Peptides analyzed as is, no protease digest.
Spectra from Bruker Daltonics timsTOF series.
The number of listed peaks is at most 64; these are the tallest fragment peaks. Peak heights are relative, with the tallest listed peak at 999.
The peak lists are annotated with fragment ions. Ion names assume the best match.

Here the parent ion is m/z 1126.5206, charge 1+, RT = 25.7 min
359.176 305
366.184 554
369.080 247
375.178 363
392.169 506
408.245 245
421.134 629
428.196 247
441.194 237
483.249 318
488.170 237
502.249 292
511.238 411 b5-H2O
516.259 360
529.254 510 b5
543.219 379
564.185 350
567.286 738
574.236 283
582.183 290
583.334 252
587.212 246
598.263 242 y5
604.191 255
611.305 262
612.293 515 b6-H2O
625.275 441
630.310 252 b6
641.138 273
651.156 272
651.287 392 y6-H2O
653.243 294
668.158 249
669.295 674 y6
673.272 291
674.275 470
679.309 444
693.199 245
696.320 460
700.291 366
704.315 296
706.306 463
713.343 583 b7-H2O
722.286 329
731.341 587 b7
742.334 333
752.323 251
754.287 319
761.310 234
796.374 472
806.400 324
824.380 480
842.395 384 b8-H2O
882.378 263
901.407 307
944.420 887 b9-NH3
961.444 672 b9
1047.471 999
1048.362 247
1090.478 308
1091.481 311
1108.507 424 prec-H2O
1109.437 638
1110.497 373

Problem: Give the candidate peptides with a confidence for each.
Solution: QESLATTETF
P(correct): 0.99

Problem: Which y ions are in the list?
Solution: y5 and y6.

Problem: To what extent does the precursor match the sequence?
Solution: m/z (calc) = 1126.5263; error = -5.0 ppm.

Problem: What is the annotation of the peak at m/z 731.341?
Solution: For m/z 731.341, the assignment is b7: the first 7 residues (QESLATT), charge 1+.

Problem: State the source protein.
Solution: Long-chain fatty acid transport protein 3 (SLC27A3, Q5K4L6), residues 625 to 634.